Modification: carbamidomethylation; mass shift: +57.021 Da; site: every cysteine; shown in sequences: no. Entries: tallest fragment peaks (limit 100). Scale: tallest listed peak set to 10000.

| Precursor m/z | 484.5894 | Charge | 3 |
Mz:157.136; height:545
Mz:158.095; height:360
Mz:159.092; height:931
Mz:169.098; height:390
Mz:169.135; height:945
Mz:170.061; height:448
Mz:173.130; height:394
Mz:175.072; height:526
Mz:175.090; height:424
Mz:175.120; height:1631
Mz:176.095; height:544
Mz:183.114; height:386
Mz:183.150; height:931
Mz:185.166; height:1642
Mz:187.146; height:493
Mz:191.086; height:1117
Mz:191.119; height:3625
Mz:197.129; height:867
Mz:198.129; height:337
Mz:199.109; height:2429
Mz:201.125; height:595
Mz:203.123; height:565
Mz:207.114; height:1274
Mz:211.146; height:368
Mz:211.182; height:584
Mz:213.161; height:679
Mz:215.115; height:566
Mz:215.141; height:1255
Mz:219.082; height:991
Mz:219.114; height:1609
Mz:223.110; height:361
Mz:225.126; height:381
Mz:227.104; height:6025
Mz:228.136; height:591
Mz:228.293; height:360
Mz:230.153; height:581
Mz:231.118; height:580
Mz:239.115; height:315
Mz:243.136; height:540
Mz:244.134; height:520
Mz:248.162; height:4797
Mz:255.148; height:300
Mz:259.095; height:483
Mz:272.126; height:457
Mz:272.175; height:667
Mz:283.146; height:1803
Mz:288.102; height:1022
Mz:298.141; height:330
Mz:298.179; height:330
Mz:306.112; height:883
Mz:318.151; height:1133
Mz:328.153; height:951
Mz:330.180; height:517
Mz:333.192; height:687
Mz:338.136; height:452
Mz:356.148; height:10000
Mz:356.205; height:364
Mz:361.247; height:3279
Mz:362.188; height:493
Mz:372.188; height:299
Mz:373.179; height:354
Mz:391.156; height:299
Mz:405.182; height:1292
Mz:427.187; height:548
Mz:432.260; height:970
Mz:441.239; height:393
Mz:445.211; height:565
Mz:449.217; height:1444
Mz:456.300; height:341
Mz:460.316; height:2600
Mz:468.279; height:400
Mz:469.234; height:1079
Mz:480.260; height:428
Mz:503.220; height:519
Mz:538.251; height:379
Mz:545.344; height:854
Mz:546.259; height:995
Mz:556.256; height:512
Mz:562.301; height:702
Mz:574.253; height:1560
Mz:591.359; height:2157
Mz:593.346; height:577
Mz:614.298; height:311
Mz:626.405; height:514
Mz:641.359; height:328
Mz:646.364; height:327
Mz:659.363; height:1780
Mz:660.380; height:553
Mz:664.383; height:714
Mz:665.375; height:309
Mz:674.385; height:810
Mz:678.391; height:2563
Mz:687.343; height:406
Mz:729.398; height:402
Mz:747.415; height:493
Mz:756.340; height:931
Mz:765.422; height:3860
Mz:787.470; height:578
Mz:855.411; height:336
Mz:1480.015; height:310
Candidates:
1. FAPEEISSMVLTK, 99%
PTMs: none
Precursor neutral mass: 1450.746 Da
Residues the ladder does not order: F1-A2, P3-E4, T12-K13
Annotation: 191.119 [a2], 219.114 [b2], 230.153 [y2-H2O], 248.162 [y2], 288.102 [internal SSM-H2O], 298.141 [internal APE], 306.112 [internal SSM], 318.151 [internal SMV], 338.136 [internal PEE-H2O], 356.148 [internal PEE], 361.247 [y3], 405.182 [internal SSMV], 427.187 [internal APEE], 445.211 [b4], 460.316 [y4], 469.234 [internal PEEI], 546.259 [a5], 574.253 [b5], 591.359 [y5], 660.380 [y6-H2O], 678.391 [y6], 687.343 [b6], 747.415 [y7-H2O], 765.422 [y7]

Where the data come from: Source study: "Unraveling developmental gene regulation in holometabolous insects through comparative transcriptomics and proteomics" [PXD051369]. Taxonomy: Bombyx mori. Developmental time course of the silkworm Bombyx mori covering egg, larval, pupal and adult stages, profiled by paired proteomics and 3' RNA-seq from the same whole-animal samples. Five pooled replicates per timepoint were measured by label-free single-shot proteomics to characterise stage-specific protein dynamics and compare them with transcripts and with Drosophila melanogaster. Recorded for this sample: material: whole animal; time: egg, freshly laid (white); stage: egg. Proteins were digested with trypsin. For these measurements the instrument was Orbitrap Exploris 480 and fragmentation was done by HCD.